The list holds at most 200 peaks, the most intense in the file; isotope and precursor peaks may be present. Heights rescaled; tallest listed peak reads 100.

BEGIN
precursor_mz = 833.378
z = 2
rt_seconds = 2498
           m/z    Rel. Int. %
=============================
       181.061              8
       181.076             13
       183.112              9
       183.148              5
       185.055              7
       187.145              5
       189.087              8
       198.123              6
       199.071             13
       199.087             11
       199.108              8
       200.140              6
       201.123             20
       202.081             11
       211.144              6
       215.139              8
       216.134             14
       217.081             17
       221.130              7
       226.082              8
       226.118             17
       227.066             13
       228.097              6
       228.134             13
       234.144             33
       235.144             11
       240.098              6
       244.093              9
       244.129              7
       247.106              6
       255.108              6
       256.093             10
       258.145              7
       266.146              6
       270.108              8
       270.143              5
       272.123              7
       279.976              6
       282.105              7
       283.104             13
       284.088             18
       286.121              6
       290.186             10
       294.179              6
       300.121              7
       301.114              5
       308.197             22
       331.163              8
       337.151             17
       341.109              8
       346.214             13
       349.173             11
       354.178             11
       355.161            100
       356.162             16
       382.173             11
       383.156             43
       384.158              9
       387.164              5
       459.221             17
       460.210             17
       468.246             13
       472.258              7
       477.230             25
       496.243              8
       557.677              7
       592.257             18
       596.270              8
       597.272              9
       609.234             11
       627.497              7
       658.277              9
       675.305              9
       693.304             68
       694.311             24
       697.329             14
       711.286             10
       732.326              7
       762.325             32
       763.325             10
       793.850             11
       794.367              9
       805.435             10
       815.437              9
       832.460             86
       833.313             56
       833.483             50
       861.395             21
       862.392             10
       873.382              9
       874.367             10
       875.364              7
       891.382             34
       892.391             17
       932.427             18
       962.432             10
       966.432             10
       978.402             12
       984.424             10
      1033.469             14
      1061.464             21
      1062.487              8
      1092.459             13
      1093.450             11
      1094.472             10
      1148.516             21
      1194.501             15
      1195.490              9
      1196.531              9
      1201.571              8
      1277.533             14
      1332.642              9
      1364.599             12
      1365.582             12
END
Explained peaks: nothing assigned
Plausible peptides: no peptide assigned
Neutral mass: 1664.741 Da

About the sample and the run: Protease: trypsin. The spectra come from Q Exactive, and fragmentation was by HCD.